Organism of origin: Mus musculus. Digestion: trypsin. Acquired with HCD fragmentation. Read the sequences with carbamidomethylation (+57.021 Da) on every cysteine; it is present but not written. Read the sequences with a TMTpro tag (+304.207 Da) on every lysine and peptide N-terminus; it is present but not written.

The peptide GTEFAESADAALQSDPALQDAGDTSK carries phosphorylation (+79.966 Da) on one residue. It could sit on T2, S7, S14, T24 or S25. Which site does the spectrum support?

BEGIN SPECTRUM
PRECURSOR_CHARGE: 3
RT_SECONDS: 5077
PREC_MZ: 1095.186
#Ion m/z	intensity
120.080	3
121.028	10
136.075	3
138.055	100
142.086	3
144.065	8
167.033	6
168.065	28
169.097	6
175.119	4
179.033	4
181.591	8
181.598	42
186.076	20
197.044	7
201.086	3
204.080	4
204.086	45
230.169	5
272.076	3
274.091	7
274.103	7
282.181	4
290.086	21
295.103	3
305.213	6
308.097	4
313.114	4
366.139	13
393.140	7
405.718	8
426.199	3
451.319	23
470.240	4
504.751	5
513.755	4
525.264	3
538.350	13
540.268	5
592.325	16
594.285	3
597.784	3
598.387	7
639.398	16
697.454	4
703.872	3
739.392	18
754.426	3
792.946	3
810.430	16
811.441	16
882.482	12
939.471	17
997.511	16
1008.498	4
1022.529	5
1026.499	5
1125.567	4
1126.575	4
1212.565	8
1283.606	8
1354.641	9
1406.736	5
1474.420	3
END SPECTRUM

The modification sits at S14, so the peptide is GTEFAESADAALQS[Phospho]DPALQDAGDTSK. Putting the modification on S14 matches b9 at 1212.565, b10 at 1283.606 and b11 at 1354.641; putting it on S7 does not. Take y3 at 639.398, y5 at 811.441 and y7 at 997.511: this evidence fits S14 and not T24. On the basis of y3 at 639.398, y5 at 811.441 and y7 at 997.511, the site that fits is S14, not S25.

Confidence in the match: 99%
Fragment annotation: 120.08 -> Imm-F | 274.10 -> int(SAD) | 282.18 -> int(PAL) | 305.21 -> whole tag | 451.32 -> y1 | 525.26 -> int(PALQD) | 538.35 -> y2 | 592.33 -> b3 | 639.40 -> y3 | 703.87 -> y11 2+ | 739.39 -> b4 | 754.43 -> y4 | 810.43 -> b5 | 811.44 -> y5 | 882.48 -> y6 | 939.47 -> b6 | 997.51 -> y7 | 1008.50 -> b7-H2O | 1026.50 -> b7 | 1125.57 -> y8 | 1126.58 -> y8 M+1 | 1212.57 -> b9 | 1283.61 -> b10 | 1354.64 -> b11 | 1406.74 -> y11